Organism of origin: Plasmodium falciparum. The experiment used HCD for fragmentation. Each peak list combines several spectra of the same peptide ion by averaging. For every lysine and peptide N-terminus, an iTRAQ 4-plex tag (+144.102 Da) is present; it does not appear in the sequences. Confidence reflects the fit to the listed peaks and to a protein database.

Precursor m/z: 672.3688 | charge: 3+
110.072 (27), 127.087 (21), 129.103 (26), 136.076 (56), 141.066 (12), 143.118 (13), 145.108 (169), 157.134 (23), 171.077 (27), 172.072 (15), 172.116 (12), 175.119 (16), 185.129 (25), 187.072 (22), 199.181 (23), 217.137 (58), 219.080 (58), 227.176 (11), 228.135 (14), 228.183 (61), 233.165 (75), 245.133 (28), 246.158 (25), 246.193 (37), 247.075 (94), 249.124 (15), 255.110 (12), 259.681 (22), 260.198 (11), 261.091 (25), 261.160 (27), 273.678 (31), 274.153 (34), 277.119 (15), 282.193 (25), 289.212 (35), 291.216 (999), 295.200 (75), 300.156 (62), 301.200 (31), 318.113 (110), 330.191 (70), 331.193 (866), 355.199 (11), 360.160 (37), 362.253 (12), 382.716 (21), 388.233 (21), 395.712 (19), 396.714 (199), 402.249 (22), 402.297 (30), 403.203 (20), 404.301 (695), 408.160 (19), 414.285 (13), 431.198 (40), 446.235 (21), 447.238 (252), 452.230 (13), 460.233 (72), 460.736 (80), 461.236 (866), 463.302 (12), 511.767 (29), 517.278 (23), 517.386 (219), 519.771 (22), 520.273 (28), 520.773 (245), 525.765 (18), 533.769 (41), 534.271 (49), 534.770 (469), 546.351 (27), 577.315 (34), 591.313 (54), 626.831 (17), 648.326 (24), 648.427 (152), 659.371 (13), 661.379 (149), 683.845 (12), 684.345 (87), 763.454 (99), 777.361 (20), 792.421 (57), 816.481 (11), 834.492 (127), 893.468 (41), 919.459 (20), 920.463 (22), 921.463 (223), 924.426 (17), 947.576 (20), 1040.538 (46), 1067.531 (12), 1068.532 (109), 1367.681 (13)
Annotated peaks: 291.216 is y1 +K | 404.301 is y2 +L | 517.386 is y3 +L | 648.427 is y4 +M | 763.454 is y5 +D | 834.492 is y6 +A | 947.576 is y7 +I | 274.153 is b1 +E | 546.351 is b2 +K | 273.678 is b2^2 | 661.379 is b3 +D | 331.193 is b3^2 | 792.421 is b4 +M | 396.714 is b4^2 | 921.463 is b5 +E | 461.236 is b5^2 | 1068.532 is b6 +F | 534.770 is b6^2 | 591.313 is b7^2 +I | 626.831 is b8^2 +A | 1367.681 is b9 +D | 684.345 is b9^2 | 816.481 is y6-H2O | 452.230 is b5-H2O^2 | 525.765 is b6-H2O^2 | 246.158 is a1 | 893.468 is a5 | 1040.538 is a6 | 157.134 is IA-CO internal | 185.129 is IA internal | 187.072 is AD internal | 199.181 is LL-CO internal | 217.137 is ML-CO internal | 219.080 is DM-CO internal | 227.176 is LL internal | 233.165 is FI-CO internal | 245.133 is ML internal | 247.075 is DM internal | 249.124 is EF-CO internal | 261.091 is ME internal | 261.160 is FI internal | 277.119 is EF internal | 300.156 is IAD internal | 318.113 is ADM internal | 360.160 is DML internal | 388.233 is KD internal | 408.160 is MEF internal | 431.198 is IADM internal | 648.326 is KDME internal | 145.108 is tag ion
Call: EKDMEFIADMLLK
Assignment confidence: high
Mods: only the fixed ones
Elemental formula: C82[13C]9H151N18[15N]3O25S2
Theoretical neutral mass: 2014.0844 Da
Bonds covered: 12 of 12
Protein match: Serine hydroxymethyltransferase (SHMT, Q8I566)
Organism: Plasmodium falciparum